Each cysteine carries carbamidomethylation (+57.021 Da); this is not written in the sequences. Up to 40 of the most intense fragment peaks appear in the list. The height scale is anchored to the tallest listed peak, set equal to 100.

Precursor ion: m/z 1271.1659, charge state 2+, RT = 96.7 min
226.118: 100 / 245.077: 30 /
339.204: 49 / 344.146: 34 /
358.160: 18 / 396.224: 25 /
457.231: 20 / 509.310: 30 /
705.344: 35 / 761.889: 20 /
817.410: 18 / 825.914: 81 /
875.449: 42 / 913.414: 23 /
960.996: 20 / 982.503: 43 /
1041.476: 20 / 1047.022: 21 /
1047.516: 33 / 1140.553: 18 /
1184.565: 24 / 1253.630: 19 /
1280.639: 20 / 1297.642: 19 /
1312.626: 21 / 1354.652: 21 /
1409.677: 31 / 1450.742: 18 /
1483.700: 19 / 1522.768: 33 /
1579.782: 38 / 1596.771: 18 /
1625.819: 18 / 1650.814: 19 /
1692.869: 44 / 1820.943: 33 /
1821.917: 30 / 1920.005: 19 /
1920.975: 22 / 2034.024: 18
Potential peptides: {"GLPQLGTLGAGNHYAEIQVVDEIF": 0.90}
PTMs: none; Intensity explained: 19%; Bond coverage: 8 of 23; Protein match: RNA-splicing ligase RtcB homolog (RTCB, Q9Y3I0); Residues whose order the peaks leave open: G1-Q4, G6-A10, G11-A15, V20-F24
Fragment annotation: 396.224 [b4] | 509.310 [b5] | 817.410 [y14++] | 1450.742 [b15] | 1579.782 [b16] | 1692.869 [b17] | 1820.943 [b18] | 1920.005 [b19]

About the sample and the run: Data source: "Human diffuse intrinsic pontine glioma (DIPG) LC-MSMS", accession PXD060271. The sample is from Homo sapiens. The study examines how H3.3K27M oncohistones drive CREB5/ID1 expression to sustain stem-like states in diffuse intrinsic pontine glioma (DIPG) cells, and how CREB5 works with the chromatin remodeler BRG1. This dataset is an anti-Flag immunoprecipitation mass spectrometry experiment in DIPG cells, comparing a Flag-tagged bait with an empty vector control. The enzyme used for digestion was trypsin. The fragmentation method was HCD, and the measurements were made on Q Exactive HF.